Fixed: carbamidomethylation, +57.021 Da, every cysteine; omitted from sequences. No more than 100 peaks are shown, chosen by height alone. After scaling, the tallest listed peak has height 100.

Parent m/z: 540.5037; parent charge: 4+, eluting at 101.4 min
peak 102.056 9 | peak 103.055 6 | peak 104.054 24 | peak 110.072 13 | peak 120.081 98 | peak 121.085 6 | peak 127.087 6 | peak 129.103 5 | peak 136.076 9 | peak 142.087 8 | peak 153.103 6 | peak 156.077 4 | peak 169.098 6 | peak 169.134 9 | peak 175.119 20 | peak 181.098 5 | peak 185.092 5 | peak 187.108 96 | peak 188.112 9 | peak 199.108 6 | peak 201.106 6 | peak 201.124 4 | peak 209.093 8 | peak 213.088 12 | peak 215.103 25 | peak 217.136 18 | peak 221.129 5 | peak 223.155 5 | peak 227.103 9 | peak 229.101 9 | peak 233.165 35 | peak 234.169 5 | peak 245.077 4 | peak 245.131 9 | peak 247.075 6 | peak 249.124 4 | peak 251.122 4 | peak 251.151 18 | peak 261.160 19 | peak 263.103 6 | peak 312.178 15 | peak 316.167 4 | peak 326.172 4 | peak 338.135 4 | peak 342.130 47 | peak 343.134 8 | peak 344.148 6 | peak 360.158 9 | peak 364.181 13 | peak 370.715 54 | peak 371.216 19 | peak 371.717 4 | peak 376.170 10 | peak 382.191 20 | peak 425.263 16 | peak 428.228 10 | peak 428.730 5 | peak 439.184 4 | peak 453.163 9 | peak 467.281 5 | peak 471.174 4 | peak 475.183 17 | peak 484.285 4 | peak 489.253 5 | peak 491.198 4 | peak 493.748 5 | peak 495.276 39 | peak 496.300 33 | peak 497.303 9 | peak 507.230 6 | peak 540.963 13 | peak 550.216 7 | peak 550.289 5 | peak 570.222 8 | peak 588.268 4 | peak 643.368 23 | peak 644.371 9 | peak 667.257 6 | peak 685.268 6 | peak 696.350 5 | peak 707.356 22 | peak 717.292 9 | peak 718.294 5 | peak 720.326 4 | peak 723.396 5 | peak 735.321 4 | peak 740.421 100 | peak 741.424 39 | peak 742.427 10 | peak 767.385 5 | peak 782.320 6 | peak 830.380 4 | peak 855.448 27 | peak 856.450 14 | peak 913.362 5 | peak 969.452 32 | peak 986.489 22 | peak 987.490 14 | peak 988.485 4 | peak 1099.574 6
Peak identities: 175.119: y1; 312.178: y2; 425.263: y3; 496.300: y4; 643.368: y5; 740.421: y6; 370.715: y6²⁺; 855.448: y7; 428.228: y7²⁺; 986.489: y8; 493.748: y8²⁺; 1099.574: y9; 550.289: y9²⁺; 215.103: b2; 344.148: b3; 685.268: b6; 782.320: b7; 913.362: b8; 723.396: y6-NH3; 667.257: b6-H2O; 187.108: a2; 185.092: DP-CO internal; 199.108: EP-CO internal; 201.106: PM-CO internal; 209.093: EP-H2O internal; 213.088: DP internal; 217.136: LM-CO internal; 223.155: IH-CO internal; 227.103: EP internal; 229.101: PM internal; 233.165: FL-CO internal; 245.077: ED internal; 245.131: LM internal; 247.075: MD internal; 251.151: IH internal; 261.160: FL internal; 316.167: PFA internal; 326.172: VEP internal; 342.130: PED internal; 360.158: LMD internal; 376.170: PMF internal; 439.184: PEDP internal; 471.174: EPED internal; 489.253: PMFL internal; 491.198: DPMF internal; 507.230: FLMD internal; 570.222: PEDPM internal; 717.292: PEDPMF internal; 735.321: PMFLMD internal; 102.056: imm(E); 104.054: imm(M); 110.072: imm(H); 120.081: imm(F); 121.085: imm(F) M+1; 188.112: a2 M+1; 234.169: FL-CO internal M+1; 343.134: PED internal M+1; 371.216: y6²⁺ M+1; 371.717: y6²⁺ M+2; 428.730: y7²⁺ M+1; 497.303: y4 M+1; 644.371: y5 M+1; 718.294: PEDPMF internal M+1; 741.424: y6 M+1; 742.427: y6 M+2; 856.450: y7 M+1; 987.490: y8 M+1; 988.485: y8 M+2
Peptide matches:
  DVEPEDPMFLMDPFAIHR	0.99
Modifications: none
Molecular formula: C97H143N23O29S2
Monoisotopic mass: 2157.9863 Da
Matched intensity: 79%
Precursor neutral mass: 2157.986 Da

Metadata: The sample derives from Homo sapiens. Experimental condition: material: kidney tissue; method: LC-MS/MS, Q Exactive HF. Digested with trypsin. Which fragmentation method? HCD.